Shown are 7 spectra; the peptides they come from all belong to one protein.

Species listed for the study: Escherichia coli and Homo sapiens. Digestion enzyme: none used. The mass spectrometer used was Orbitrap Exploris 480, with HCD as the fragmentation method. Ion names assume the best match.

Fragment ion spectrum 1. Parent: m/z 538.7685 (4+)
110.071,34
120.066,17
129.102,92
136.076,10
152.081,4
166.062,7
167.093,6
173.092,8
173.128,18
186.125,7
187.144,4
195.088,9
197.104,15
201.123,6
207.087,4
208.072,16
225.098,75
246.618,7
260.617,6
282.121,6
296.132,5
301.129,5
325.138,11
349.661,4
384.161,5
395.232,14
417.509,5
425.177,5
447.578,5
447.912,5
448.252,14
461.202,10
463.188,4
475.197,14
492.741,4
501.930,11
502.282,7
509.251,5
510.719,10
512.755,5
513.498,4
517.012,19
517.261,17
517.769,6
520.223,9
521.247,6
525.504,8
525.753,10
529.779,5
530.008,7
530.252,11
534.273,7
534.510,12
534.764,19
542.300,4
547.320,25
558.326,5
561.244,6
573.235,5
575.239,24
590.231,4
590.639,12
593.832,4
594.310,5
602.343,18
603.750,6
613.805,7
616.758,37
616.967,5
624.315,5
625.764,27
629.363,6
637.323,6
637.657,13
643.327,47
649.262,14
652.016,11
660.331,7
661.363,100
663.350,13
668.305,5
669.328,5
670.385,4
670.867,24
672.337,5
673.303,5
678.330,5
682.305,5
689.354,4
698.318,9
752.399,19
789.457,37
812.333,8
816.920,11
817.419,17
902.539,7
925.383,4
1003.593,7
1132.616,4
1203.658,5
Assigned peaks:
120.066 → y1+
448.252 → y4+
547.320 → y5+
661.363 → y6+
789.457 → y7+
395.232 → y7++
902.539 → y8+
1003.593 → y9+
1132.616 → y10+
1203.658 → y11+
602.343 → y11++
670.867 → y12++
447.578 → y12+++
752.399 → y13++
501.930 → y13+++
816.920 → y14++
590.639 → y15+++
624.315 → y16+++
643.327 → y17+++
517.012 → y18++++
225.098 → b2+
282.121 → b3+
520.223 → b5+
260.617 → b5++
649.262 → b6+
325.138 → b6++
812.333 → b7+
475.197 → b8++
510.719 → b9++
575.239 → b10++
625.764 → b11++
417.509 → b11+++
682.305 → b12++
678.330 → b18+++
173.092 → y2-H2O+
593.832 → y11-NH3++
207.087 → b2-H2O+
616.758 → b11-H2O++
673.303 → b12-H2O++
197.104 → a2+
534.273 → parent-H2O++++
534.510 → parent-NH3++++
167.093 → HG-CO internal
195.088 → HG internal
301.129 → YH internal
425.177 → GTHE internal
110.071 → immonium H
136.076 → immonium Y
447.912 → y12+++ iso1
517.261 → y18++++ iso1
534.764 → parent-NH3++++ iso1
817.419 → y14++ iso1
Candidates, best first:
1. SHGTHEYHAETIKNVRTAT - 0.99

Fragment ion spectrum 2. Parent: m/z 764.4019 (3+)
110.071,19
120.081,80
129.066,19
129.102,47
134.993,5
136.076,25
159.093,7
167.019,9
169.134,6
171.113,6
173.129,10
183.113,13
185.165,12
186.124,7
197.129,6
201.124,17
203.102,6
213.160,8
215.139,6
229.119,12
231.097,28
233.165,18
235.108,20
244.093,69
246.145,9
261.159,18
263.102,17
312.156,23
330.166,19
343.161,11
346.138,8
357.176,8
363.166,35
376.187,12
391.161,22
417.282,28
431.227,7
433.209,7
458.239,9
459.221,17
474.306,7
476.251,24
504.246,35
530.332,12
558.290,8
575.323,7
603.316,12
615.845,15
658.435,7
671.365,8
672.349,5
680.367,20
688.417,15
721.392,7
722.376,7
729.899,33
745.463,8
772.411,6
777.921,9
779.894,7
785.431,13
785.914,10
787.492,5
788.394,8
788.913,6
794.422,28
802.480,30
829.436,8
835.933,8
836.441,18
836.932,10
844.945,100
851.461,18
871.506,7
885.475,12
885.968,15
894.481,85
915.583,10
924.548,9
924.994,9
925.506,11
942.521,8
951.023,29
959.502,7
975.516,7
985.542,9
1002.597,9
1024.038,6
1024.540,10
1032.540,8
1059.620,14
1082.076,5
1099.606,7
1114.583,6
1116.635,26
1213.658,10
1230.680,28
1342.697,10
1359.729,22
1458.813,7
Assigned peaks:
246.145 → y2+
530.332 → y5+
658.435 → y6+
745.463 → y7+
802.480 → y8+
1002.597 → y10+
1059.620 → y11+
1116.635 → y12+
1230.680 → y13+
615.845 → y13++
1359.729 → y14+
680.367 → y14++
729.899 → y15++
794.422 → y16++
844.945 → y17++
894.481 → y18++
951.023 → y19++
1082.076 → y21++
129.066 → b2+
244.093 → b3+
391.161 → b4+
504.246 → b5+
603.316 → b6+
229.119 → y2-NH3+
1099.606 → y12-NH3+
1213.658 → y13-NH3+
1342.697 → y14-NH3+
671.365 → y14-H2O++
721.392 → y15-NH3++
785.914 → y16-NH3++
835.933 → y17-H2O++
836.441 → y17-NH3++
885.475 → y18-H2O++
885.968 → y18-NH3++
942.521 → y19-NH3++
363.166 → a4+
476.251 → a5+
575.323 → a6+
171.113 → LG internal
173.129 → VT-CO internal
183.113 → VT-H2O internal
185.165 → LV-CO internal
186.124 → KG internal
201.124 → VT internal
203.102 → TE-CO internal
213.160 → LV internal
231.097 → TE internal
233.165 → FL-CO internal
235.108 → DF-CO internal
261.159 → FL internal
263.102 → DF internal
312.156 → VTE-H2O internal
330.166 → VTE internal
343.161 → VEN internal
376.187 → DFL internal
120.081 → immonium F
Candidates, best first:
1. GADFLVTEVENGGSLGSKKGVNL - 0.99

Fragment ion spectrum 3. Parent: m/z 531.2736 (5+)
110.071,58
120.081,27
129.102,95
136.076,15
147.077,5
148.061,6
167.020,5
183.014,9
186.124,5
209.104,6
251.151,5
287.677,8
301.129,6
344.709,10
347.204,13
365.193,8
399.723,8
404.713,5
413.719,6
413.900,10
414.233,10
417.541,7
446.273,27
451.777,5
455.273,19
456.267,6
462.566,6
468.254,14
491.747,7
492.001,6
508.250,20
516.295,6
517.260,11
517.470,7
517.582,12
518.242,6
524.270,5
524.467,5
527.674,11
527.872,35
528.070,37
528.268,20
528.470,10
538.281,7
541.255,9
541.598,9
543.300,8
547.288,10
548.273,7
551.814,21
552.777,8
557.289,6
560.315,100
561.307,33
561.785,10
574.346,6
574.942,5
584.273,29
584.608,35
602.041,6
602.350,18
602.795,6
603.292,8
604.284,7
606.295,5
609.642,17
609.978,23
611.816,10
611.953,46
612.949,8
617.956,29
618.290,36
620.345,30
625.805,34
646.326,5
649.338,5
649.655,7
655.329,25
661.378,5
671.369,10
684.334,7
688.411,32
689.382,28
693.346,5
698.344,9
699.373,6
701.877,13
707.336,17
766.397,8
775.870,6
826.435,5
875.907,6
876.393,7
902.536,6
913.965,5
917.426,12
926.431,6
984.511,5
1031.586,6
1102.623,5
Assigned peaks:
347.204 → y3+
446.273 → y4+
560.315 → y5+
688.411 → y6+
344.709 → y6++
902.536 → y8+
451.777 → y8++
1031.586 → y9+
516.295 → y9++
1102.623 → y10+
551.814 → y10++
620.345 → y11++
413.900 → y11+++
701.877 → y12++
468.254 → y12+++
766.397 → y13++
913.965 → y16++
609.642 → y16+++
655.329 → y17+++
684.334 → y18+++
455.273 → b4+
602.350 → b5+
689.382 → b6+
826.435 → b7+
413.719 → b7++
984.511 → b9+
625.805 → b11++
417.541 → b11+++
707.336 → b12++
775.870 → b13++
517.582 → b13+++
541.255 → b14+++
875.907 → b15++
584.273 → b15+++
926.431 → b16++
617.956 → b16+++
698.344 → b18+++
543.300 → y10-NH3++
671.369 → b6-H2O+
404.713 → b7-H2O++
552.777 → b10-NH3++
917.426 → b16-H2O++
574.346 → a5+
661.378 → a6+
527.674 → parent-H2O^5
527.872 → parent-NH3^5
209.104 → HA internal
301.129 → YH internal
110.071 → immonium H
120.081 → immonium F
136.076 → immonium Y
414.233 → y11+++ iso1
528.070 → parent-NH3^5 iso1
528.268 → parent-NH3^5 iso2
528.470 → parent-NH3^5 iso3
584.608 → b15+++ iso1
609.978 → y16+++ iso1
618.290 → b16+++ iso1
Candidates, best first:
1. ARLNFSHGTHEYHAETIKNVRTA - 0.99

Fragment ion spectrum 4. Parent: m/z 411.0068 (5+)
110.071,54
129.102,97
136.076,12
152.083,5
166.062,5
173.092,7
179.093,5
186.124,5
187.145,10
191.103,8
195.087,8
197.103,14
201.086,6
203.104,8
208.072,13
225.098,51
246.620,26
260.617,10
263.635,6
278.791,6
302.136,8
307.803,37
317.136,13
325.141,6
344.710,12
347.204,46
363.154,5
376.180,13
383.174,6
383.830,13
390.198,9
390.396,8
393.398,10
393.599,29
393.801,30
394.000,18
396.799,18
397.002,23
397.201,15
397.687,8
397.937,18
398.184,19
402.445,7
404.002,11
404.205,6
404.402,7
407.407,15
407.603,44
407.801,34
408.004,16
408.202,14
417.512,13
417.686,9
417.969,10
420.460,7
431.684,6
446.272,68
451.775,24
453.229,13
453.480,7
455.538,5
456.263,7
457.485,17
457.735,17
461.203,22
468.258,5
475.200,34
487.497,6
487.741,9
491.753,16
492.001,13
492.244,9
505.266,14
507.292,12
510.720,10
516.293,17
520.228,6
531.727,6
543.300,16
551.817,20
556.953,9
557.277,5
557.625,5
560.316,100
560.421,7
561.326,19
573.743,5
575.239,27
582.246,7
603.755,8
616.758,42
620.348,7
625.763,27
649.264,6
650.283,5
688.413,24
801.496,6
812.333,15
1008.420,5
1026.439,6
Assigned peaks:
191.103 → y2+
347.204 → y3+
446.272 → y4+
560.316 → y5+
688.413 → y6+
344.710 → y6++
801.496 → y7+
451.775 → y8++
516.293 → y9++
551.817 → y10++
620.348 → y11++
468.258 → y12+++
556.953 → y14+++
393.599 → y17^5
225.098 → b2+
383.174 → b4+
520.228 → b5+
260.617 → b5++
649.264 → b6+
325.141 → b6++
812.333 → b7+
475.200 → b8++
317.136 → b8+++
510.720 → b9++
575.239 → b10++
383.830 → b10+++
625.763 → b11++
417.512 → b11+++
173.092 → y2-H2O+
507.292 → y9-H2O++
543.300 → y10-NH3++
616.758 → b11-H2O++
197.103 → a2+
407.407 → parent-H2O^5
407.603 → parent-NH3^5
195.087 → HG internal
201.086 → AE internal
302.136 → AET internal
110.071 → immonium H
136.076 → immonium Y
393.801 → y17^5 iso1
394.000 → y17^5 iso2
407.801 → parent-NH3^5 iso1
408.004 → parent-NH3^5 iso2
408.202 → parent-NH3^5 iso3
Candidates, best first:
1. SHGTHEYHAETIKNVRTA - 0.99

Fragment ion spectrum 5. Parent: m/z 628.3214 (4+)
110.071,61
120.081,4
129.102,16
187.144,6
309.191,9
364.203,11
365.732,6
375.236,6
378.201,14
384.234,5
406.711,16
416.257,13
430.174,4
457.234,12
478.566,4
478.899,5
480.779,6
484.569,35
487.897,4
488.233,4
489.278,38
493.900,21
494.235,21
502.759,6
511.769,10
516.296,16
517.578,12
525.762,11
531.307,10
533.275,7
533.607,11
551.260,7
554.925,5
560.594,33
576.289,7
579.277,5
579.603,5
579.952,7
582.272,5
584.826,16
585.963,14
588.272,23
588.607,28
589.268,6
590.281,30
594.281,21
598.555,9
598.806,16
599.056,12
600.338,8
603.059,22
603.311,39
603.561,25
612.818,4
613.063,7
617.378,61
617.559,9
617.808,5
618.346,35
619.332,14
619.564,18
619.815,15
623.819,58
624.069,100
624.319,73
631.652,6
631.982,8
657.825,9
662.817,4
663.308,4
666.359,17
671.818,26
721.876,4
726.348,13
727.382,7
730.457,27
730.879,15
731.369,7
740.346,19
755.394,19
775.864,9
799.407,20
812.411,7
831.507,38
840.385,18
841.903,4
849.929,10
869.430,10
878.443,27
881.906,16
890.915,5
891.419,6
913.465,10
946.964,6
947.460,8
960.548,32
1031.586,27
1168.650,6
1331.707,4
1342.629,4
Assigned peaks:
375.236 → y3+
489.278 → y4+
617.378 → y5+
309.191 → y5++
730.457 → y6+
365.732 → y6++
831.507 → y7+
416.257 → y7++
960.548 → y8+
480.779 → y8++
1031.586 → y9+
516.296 → y9++
1168.650 → y10+
584.826 → y10++
1331.707 → y11+
666.359 → y11++
730.879 → y12++
799.407 → y13++
533.275 → y13+++
849.929 → y14++
878.443 → y15++
585.963 → y15+++
946.964 → y16++
631.652 → y16+++
384.234 → b3+
531.307 → b4+
755.394 → b6+
378.201 → b6++
812.411 → b7+
406.711 → b7++
913.465 → b8+
457.234 → b8++
525.762 → b9++
590.281 → b10++
1342.629 → b11+
671.818 → b11++
740.346 → b12++
493.900 → b12+++
775.864 → b13++
517.578 → b13+++
840.385 → b14++
560.594 → b14+++
890.915 → b15++
594.281 → b15+++
947.460 → b16++
600.338 → y5-NH3+
721.876 → y12-H2O++
869.430 → y15-H2O++
662.817 → b11-H2O++
663.308 → b11-NH3++
881.906 → b15-H2O++
623.819 → parent-H2O++++
624.069 → parent-NH3++++
430.174 → HEY internal
110.071 → immonium H
120.081 → immonium F
494.235 → b12+++ iso1
533.607 → y13+++ iso1
624.319 → parent-NH3++++ iso1
631.982 → y16+++ iso1
891.419 → b15++ iso1
Candidates, best first:
1. RLNFSHGTHEYHAETIKNVRT - 0.99

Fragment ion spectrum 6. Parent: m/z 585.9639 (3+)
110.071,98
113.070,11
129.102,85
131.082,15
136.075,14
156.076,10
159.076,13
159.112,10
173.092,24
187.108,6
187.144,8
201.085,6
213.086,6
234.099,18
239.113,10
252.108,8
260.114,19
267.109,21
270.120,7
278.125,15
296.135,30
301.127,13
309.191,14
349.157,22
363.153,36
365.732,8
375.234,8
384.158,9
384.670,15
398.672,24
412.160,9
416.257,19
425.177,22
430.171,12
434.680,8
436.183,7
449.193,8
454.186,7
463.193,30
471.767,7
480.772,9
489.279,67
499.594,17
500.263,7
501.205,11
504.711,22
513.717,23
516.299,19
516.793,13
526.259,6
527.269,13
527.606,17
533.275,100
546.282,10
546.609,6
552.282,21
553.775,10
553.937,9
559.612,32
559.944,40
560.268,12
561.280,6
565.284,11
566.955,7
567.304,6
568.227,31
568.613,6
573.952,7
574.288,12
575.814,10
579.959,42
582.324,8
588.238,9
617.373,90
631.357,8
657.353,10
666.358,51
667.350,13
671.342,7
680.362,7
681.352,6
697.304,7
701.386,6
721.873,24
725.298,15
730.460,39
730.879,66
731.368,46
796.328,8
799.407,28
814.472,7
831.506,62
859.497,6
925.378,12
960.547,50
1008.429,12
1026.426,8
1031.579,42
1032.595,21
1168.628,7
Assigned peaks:
375.234 → y3+
489.279 → y4+
617.373 → y5+
309.191 → y5++
730.460 → y6+
365.732 → y6++
831.506 → y7+
416.257 → y7++
960.547 → y8+
480.772 → y8++
1031.579 → y9+
516.299 → y9++
1168.628 → y10+
666.358 → y11++
730.879 → y12++
799.407 → y13++
533.275 → y13+++
566.955 → y14+++
159.076 → b2+
296.135 → b3+
425.177 → b4+
588.238 → b5+
725.298 → b6+
363.153 → b6++
796.328 → b7+
398.672 → b7++
925.378 → b8+
463.193 → b8++
1026.426 → b9+
513.717 → b9++
814.472 → y7-NH3+
471.767 → y8-H2O++
575.814 → y10-H2O++
657.353 → y11-H2O++
721.873 → y12-H2O++
278.125 → b3-H2O+
454.186 → b8-H2O++
504.711 → b9-H2O++
131.082 → a2+
697.304 → a6+
579.959 → parent-H2O+++
173.092 → AE-CO internal
201.085 → AE internal
239.113 → TH internal
267.109 → HE internal
301.127 → YH internal
412.160 → HEY-H2O internal
430.171 → HEY internal
501.205 → EYHA internal
110.071 → immonium H
136.075 → immonium Y
Candidates, best first:
1. GTHEYHAETIKNVRT - 0.99

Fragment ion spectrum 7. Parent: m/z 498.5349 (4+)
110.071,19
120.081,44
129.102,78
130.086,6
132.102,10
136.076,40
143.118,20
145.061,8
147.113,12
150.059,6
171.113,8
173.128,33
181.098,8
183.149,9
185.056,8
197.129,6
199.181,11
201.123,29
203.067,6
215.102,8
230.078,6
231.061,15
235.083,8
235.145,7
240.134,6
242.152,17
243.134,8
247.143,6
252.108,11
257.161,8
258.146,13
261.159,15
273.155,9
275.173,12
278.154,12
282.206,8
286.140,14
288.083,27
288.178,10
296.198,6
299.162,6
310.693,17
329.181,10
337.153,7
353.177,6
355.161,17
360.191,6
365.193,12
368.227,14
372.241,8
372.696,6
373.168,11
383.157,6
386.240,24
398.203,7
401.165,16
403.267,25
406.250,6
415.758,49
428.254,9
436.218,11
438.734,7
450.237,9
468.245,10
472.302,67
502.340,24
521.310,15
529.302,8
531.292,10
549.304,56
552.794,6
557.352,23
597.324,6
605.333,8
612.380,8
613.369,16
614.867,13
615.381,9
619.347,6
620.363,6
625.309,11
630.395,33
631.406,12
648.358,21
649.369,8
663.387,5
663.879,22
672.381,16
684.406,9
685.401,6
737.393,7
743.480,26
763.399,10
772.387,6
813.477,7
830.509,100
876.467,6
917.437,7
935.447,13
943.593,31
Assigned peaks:
147.113 → y1+
275.173 → y2+
403.267 → y3+
502.340 → y4+
630.395 → y5+
743.480 → y6+
372.241 → y6++
830.509 → y7+
415.758 → y7++
943.593 → y8+
472.302 → y8++
557.352 → y10++
614.867 → y11++
672.381 → y12++
145.061 → b2+
273.155 → b3+
386.240 → b4+
549.304 → b5+
763.399 → b7+
935.447 → b9+
129.102 → y1-H2O+
130.086 → y1-NH3+
257.161 → y2-H2O+
258.146 → y2-NH3+
613.369 → y5-NH3+
813.477 → y7-NH3+
368.227 → b4-H2O+
531.292 → b5-H2O+
917.437 → b9-H2O+
521.310 → a5+
143.118 → GL-CO internal
171.113 → GL internal
173.128 → IS-CO internal
201.123 → IS internal
203.067 → DD-CO internal
215.102 → VD internal
231.061 → DD internal
242.152 → LQ internal
286.140 → DGL internal
288.083 → DDG internal
329.181 → SLQ internal
401.165 → DDGL internal
428.254 → SLQV internal
136.076 → immonium Y
Candidates, best first:
1. GSKIYVDDGLISLQVKQK - 0.99

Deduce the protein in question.
Pyruvate kinase PKM (PKM, P14618, Homo sapiens).

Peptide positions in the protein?
ARLNFSHGTHEYHAETIKNVRTA (72-94), RLNFSHGTHEYHAETIKNVRT (73-93), SHGTHEYHAETIKNVRTA (77-94), SHGTHEYHAETIKNVRTAT (77-95), GTHEYHAETIKNVRT (79-93), GSKIYVDDGLISLQVKQK (171-188), GADFLVTEVENGGSLGSKKGVNL (189-211).

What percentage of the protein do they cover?
Sequence coverage: 65/531 residues, 12%.